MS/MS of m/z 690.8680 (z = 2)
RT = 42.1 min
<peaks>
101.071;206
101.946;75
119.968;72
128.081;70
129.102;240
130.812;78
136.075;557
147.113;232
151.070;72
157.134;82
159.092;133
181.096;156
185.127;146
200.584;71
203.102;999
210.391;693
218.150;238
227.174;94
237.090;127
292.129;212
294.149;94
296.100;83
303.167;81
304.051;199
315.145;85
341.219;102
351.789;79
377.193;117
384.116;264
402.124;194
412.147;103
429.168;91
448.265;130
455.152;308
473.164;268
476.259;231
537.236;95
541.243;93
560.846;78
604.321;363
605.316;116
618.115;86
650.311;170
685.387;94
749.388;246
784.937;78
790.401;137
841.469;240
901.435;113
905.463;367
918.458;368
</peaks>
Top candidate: LAYQGVVLNEM(ox)K
Certainty: 0.90
Formula: C61H101N15O19S | Monoisotopic mass: 1379.7119 Da | Precursor error: +6.9 ppm | Matched intensity: 29% | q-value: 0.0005 | Protein's organism: Toxoplasma gondii | Neutral mass: 1379.721 Da | Order not fixed by the main ion series: L1-A2, Y3-Q4, G5-V6, N9-E10
Assignments:
mz,ion
136.075,imm(Y)
905.463,y8
749.388,y6
129.102,y1-H2O
147.113,y1
476.259,b4
101.071,imm(Q)
650.311,y5
185.127,b2
537.236,y4
294.149,y2
685.387,y6-CH4SO
157.134,a2

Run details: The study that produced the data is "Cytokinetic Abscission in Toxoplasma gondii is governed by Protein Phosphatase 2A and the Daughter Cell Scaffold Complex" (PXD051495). Sample from Toxoplasma gondii. Parasite lysates immunoprecipitated with anti-Ty or anti-myc on protein A beads; iST kit (IP) or urea/trypsin in-solution digestion (input); nanoLC C18 90 min gradient, Q Exactive HF, data-dependent HCD. The proteins underwent trypsin digestion. Data acquired on Q Exactive HF.